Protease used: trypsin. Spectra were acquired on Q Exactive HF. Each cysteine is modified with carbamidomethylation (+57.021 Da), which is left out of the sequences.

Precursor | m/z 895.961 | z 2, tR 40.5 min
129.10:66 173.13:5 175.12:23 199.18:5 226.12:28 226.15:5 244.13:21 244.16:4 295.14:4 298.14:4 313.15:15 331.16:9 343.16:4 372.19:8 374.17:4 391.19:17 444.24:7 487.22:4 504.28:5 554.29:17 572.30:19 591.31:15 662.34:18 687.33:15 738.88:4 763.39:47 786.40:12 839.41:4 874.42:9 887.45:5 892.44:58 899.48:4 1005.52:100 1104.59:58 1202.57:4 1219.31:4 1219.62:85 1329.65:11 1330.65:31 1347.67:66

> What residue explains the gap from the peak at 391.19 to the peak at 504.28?
Spacing 113.09 -> leucine or isoleucine (L/I), residue mass 113.08.

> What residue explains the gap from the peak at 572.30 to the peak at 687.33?
The observed gap, 115.03, agrees with the residue mass of aspartate (D), 115.03.

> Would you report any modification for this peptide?
The answer is no.

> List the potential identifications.
ISDKQDVLETASISER
Estimated probability: 0.99
Also possible: none

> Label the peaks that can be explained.
a2 (173.13), y1 (175.12), int. DK (244.13), b3-H2O (298.14), int. SDK-H2O (313.15), int. SDK (331.16), int. QDV (343.16), int. DKQ (372.19), y3-NH3 (374.17), y3 (391.19), b4 (444.24), int. DKQD (487.22), y4 (504.28), b5-H2O (554.29), b5 (572.30), y5 (591.31), y6 (662.34), b6 (687.33), y7 (763.39), b7 (786.40), y15++ (839.41), y8-H2O (874.42), precursor-NH3++ (887.45), y8 (892.44), b8 (899.48), y9 (1005.52), y10 (1104.59), y11 (1219.62), y12-NH3 (1330.65), y12 (1347.67)

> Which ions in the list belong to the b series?
b4, b5, b6, b7 and b8.